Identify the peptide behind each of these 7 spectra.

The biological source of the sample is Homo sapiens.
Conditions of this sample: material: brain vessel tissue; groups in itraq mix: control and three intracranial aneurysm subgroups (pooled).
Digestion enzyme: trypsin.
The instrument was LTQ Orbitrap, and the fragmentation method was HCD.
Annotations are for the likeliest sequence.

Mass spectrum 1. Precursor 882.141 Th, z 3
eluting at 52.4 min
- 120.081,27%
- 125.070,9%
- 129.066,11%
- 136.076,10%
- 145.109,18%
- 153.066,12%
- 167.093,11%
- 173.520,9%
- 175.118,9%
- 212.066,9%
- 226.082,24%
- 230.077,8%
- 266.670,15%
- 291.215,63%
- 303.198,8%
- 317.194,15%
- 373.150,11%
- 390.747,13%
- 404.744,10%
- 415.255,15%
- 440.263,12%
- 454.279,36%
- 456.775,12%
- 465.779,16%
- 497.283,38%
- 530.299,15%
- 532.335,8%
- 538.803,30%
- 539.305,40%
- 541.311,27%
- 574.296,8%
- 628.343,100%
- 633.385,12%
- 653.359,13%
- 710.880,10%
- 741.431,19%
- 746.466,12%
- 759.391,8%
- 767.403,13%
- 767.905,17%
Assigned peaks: 136.076 [imm(Y)], 145.109 [whole tag], 230.077 [internal DN], 291.215 [y1], 317.194 [b3²⁺], 415.255 [b5-H2O²⁺], 454.279 [y2], 465.779 [b6-H2O²⁺], 530.299 [b7-H2O²⁺], 539.305 [b7²⁺], 541.311 [y3], 628.343 [y4], 633.385 [b3], 653.359 [b9²⁺], 741.431 [y5], 746.466 [b4], 767.403 [b11²⁺], 767.905 [b11²⁺ iso1]
Leading candidate: (itraq4)-SK(itraq4)ELTTEIDNNIEQISSYK(itraq4), almost certain
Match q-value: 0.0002

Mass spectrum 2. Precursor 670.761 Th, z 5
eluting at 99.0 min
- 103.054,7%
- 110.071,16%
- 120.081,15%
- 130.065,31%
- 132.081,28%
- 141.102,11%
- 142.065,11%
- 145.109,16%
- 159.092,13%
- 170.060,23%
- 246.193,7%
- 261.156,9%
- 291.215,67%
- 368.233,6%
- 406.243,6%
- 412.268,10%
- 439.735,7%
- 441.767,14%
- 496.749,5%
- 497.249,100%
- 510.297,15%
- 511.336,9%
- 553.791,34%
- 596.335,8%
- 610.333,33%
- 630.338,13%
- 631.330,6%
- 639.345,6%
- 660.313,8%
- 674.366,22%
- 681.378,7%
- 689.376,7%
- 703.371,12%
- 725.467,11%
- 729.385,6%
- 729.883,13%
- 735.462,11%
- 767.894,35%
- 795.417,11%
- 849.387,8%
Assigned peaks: 110.071 [imm(H)], 120.081 [imm(F)], 145.109 [whole tag], 159.092 [imm(W)], 291.215 [y1], 368.233 [y4²⁺], 406.243 [y2], 439.735 [b6²⁺], 441.767 [y5²⁺], 497.249 [b7²⁺], 510.297 [y6²⁺], 553.791 [b8²⁺], 610.333 [b9²⁺], 630.338 [y8-NH3²⁺], 674.366 [y9²⁺], 703.371 [b10²⁺], 729.385 [y10-H2O²⁺], 729.883 [y10-NH3²⁺], 735.462 [y4], 767.894 [b11²⁺], 795.417 [y11²⁺]
Leading candidate: (itraq4)-SMGGK(itraq4)EDLIWELLNQAQEHFGK(itraq4)DK(itraq4), almost certain
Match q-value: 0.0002

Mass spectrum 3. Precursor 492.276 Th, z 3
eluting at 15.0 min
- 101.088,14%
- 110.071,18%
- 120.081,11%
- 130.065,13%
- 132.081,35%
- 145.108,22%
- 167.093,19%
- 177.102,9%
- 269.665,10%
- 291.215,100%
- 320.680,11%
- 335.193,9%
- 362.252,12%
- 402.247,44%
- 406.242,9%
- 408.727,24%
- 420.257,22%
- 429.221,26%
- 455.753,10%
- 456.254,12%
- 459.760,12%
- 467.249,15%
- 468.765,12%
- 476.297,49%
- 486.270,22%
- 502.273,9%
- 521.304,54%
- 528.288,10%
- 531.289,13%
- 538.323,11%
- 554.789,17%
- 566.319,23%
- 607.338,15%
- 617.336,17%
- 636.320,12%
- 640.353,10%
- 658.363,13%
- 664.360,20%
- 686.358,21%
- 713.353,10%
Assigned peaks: 110.071 [imm(H)], 145.108 [whole tag], 291.215 [y1], 320.680 [y4-H2O²⁺], 402.247 [y2-H2O], 420.257 [y2], 429.221 [b3-H2O], 456.254 [y7-H2O²⁺], 486.270 [precursor-H2O³⁺], 521.304 [y3], 528.288 [b9²⁺], 617.336 [b5], 640.353 [y4-H2O], 658.363 [y4], 686.358 [b6-H2O]
Leading candidate: (itraq4)-SNTVASLHTEK(itraq4), almost certain
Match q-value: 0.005

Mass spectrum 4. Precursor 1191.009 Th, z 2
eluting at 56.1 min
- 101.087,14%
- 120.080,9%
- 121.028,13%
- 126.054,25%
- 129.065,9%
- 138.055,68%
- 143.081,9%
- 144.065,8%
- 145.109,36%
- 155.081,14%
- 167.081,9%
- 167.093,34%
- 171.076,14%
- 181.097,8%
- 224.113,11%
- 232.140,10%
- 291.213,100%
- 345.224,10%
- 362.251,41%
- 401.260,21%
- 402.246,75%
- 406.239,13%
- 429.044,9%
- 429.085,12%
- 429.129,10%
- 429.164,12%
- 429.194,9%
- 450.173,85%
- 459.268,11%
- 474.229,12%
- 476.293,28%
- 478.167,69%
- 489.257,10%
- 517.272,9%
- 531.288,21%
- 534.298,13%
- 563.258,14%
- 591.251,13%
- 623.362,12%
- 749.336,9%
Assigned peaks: 120.080 [imm(F)], 145.109 [whole tag], 232.140 [b1], 291.213 [y1], 345.224 [b2], 362.251 [y2], 402.246 [b3], 459.268 [y3-NH3], 476.293 [y3], 531.288 [b4], 623.362 [y4]
Leading candidate: (itraq4)-SLGEC(cam)C(cam)DVEDSTTC(cam)FNAK(itraq4), highly likely
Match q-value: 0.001

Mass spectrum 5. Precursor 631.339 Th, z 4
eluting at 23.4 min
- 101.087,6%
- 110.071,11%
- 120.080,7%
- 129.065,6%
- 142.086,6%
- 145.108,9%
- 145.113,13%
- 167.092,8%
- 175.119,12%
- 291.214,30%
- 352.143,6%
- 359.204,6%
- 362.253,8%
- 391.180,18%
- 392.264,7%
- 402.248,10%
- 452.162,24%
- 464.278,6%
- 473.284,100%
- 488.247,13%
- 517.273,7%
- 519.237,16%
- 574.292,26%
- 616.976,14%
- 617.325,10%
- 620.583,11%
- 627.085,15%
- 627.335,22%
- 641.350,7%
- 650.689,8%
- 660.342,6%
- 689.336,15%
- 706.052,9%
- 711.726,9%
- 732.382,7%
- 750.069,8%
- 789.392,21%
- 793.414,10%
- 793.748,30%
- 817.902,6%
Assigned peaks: 145.108 [whole tag], 175.119 [y1], 359.204 [y3], 391.180 [b2], 402.248 [internal K(itraq4)E], 464.278 [y8-H2O²⁺], 473.284 [y8²⁺], 517.273 [y5], 519.237 [b3], 574.292 [y6], 617.325 [b12³⁺], 627.085 [precursor-NH3⁴⁺], 627.335 [precursor-NH3⁴⁺ iso1], 789.392 [b11²⁺]
Leading candidate: (itraq4)-MDQITAQK(itraq4)EEDK(itraq4)VGGTPSR, highly likely
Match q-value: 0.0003

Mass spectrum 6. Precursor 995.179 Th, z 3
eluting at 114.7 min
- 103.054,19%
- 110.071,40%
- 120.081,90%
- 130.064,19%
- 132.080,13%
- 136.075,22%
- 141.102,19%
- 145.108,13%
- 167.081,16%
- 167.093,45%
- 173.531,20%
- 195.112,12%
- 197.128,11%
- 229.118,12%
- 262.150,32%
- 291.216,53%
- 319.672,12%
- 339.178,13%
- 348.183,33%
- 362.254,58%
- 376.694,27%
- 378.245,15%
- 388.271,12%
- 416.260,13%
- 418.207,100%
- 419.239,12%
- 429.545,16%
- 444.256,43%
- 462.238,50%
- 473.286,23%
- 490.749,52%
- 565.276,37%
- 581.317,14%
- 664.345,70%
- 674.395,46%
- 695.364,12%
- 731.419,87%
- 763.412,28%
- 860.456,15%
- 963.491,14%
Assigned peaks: 120.081 [imm(F)], 229.118 [internal VE], 291.216 [y1], 362.254 [y2], 418.207 [b3], 473.286 [y3-NH3], 565.276 [b4], 664.345 [b5], 674.395 [y5], 731.419 [y6], 763.412 [b6], 860.456 [y7], 963.491 [b8]
Leading candidate: (itraq4)-SADFVVEAIGDDVGTLGFSVEGPSQAK(itraq4), highly likely
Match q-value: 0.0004

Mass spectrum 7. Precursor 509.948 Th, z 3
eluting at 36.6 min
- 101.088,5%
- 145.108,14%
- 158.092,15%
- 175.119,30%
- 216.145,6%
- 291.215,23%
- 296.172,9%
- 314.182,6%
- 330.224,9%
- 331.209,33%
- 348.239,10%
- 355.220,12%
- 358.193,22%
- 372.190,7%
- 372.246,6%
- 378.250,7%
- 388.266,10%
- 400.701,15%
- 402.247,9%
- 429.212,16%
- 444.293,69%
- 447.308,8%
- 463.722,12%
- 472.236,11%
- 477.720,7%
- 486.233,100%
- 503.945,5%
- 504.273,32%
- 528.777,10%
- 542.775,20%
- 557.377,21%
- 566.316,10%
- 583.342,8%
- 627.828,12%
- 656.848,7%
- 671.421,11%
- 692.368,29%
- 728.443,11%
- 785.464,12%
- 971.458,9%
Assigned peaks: 145.108 [whole tag], 158.092 [y1-NH3], 175.119 [y1], 216.145 [b1], 314.182 [y3-NH3], 331.209 [y3], 355.220 [b2-NH3], 372.190 [b5²⁺], 372.246 [b2], 400.701 [b6²⁺], 429.212 [b7²⁺], 444.293 [y4], 477.720 [b8-NH3²⁺], 486.233 [b8²⁺], 503.945 [precursor-H2O³⁺], 504.273 [precursor-NH3³⁺], 542.775 [b9²⁺], 557.377 [y5], 566.316 [b4-NH3], 583.342 [b4], 627.828 [b11²⁺], 656.848 [y12²⁺], 671.421 [y6], 728.443 [y7], 785.464 [y8], 971.458 [b8]
Leading candidate: (itraq4)-ARPNC(cam)GGNLLGVR, almost certain
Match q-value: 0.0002